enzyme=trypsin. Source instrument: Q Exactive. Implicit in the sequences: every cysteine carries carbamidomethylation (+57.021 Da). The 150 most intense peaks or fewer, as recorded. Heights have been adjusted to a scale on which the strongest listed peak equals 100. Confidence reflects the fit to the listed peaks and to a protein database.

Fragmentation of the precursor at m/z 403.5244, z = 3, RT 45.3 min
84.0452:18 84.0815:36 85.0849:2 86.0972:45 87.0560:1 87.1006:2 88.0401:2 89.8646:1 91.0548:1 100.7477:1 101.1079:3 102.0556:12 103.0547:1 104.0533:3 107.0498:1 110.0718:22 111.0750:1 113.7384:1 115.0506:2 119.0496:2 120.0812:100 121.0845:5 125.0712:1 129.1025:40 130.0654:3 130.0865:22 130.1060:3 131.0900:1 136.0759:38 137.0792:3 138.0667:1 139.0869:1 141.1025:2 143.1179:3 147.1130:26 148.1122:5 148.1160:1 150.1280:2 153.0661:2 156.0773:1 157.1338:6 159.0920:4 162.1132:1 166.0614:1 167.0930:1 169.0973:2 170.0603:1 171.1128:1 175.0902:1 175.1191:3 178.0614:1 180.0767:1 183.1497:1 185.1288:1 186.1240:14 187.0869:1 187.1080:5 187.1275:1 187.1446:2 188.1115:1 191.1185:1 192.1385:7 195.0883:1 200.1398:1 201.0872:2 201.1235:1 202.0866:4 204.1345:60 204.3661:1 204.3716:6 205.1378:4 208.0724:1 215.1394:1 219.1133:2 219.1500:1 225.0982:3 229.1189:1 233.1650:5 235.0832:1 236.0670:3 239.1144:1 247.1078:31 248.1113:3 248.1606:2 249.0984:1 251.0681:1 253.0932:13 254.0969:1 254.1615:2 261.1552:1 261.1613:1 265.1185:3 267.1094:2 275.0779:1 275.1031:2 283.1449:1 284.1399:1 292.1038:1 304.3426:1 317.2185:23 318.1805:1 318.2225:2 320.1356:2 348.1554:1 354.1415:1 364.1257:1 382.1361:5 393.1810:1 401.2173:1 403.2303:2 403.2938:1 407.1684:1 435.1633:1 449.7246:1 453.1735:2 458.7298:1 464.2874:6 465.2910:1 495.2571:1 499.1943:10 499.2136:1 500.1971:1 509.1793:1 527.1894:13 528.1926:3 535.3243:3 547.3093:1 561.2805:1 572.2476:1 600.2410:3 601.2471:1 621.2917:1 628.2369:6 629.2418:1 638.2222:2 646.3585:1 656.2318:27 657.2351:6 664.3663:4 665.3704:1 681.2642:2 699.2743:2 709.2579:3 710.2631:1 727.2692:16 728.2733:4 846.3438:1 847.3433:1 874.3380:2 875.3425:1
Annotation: imm. E-H2O = 84.0452 | imm. K-NH3 = 84.0815 | imm. K-NH3 isotope = 85.0849 | imm. L/I = 86.0972 | imm. L/I isotope = 87.1006 | imm. D = 88.0401 | imm. K = 101.1079 | a1 = 102.0556 | imm. H = 110.0718 | imm. H isotope = 111.0750 | imm. F = 120.0812 | imm. F isotope = 121.0845 | y1-H2O = 129.1025 | y1-NH3 = 130.0865 | y1-H2O isotope = 130.1060 | y1-NH3 isotope = 131.0900 | imm. Y = 136.0759 | imm. Y isotope = 137.0792 | internal LG-CO = 143.1179 | y1 = 147.1130 | y1 isotope = 148.1160 | internal LG = 171.1128 | y2-H2O = 186.1240 | y2-NH3 = 187.1080 | y2-H2O isotope = 187.1275 | y2-NH3 isotope = 188.1115 | internal AF-CO = 191.1185 | internal EA = 201.0872 | y2 = 204.1345 | y2 isotope = 205.1378 | internal AF = 219.1133 | internal DH-CO = 225.0982 | internal FL-CO = 233.1650 | internal HE-CO = 239.1144 | internal HE-H2O = 249.0984 | internal DH = 253.0932 | internal DH isotope = 254.0969 | internal FL = 261.1613 | a2 = 265.1185 | internal HE = 267.1094 | b2-H2O = 275.1031 | y3 = 317.2185 | internal FLG = 318.1805 | y3 isotope = 318.2225 | internal EAF = 348.1554 | internal DHE-H2O = 364.1257 | internal DHE = 382.1361 | y7++ = 401.2173 | y8-H2O++ = 449.7246 | internal DHEA = 453.1735 | y8++ = 458.7298 | y4 = 464.2874 | y4 isotope = 465.2910 | b4-H2O = 527.1894 | b4-H2O isotope = 528.1926 | y5 = 535.3243 | y6-H2O = 646.3585 | b5-H2O = 656.2318 | b5-H2O isotope = 657.2351 | y6 = 664.3663 | y6 isotope = 665.3704 | b6-H2O = 727.2692 | b6-H2O isotope = 728.2733 | b7-H2O = 874.3380 | b7-H2O isotope = 875.3425
Leading candidate: EYDHEAFLGK (99%)
Modifications: none | Formula: C55H77N13O18 | Calculated mass: 1207.5510 Da | Precursor mass error: +0.3 ppm | Matched intensity: 79% | Bond coverage: 8 of 9 | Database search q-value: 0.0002 | Precursor neutral mass: 1207.551 Da | Stretches of unproven order: E1-Y2